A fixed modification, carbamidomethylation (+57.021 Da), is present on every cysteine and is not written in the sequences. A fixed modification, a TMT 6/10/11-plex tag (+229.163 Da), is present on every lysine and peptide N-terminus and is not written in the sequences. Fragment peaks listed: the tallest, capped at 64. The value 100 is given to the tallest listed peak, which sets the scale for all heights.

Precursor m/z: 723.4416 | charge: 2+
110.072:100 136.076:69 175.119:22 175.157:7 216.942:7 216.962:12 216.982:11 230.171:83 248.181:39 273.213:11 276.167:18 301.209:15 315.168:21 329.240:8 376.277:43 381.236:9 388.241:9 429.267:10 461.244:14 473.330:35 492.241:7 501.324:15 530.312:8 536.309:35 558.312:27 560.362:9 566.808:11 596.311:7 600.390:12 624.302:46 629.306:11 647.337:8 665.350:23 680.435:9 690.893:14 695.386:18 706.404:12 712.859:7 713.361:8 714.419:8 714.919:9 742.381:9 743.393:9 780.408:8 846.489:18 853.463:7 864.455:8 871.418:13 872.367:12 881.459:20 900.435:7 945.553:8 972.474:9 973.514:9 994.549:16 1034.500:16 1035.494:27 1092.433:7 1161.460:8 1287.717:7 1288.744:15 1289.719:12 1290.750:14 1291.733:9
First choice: ASLVGQTSPK
Certainty: firm
Theoretical neutral mass: 1444.8655 Da; Error: +2.2 ppm; Protein: Nucleolar protein 58 (Nop58, Q9QZ86); Position in protein: 344-353; Measured neutral mass: 1444.869 Da; Cleavage: one end was not made by the enzyme; Stretches of unproven order: G5-T7
Peak identities: 230.171 whole tag; 273.213 a1; 301.209 b1; 376.277 y1; 388.241 b2; 473.330 y2; 501.324 b3; 560.362 y3; 600.390 b4; 846.489 y6; 945.553 y7

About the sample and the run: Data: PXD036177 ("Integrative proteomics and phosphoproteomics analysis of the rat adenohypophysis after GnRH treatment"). The sample was sourced from Rattus norvegicus. Sample conditions: material: adenohypophysis; multiplexed conditions: negative control and GnRH (gonadorelin) treated. Proteins were subjected to digestion with trypsin. Tandem mass spectra were obtained on Q Exactive HF by means of HCD fragmentation.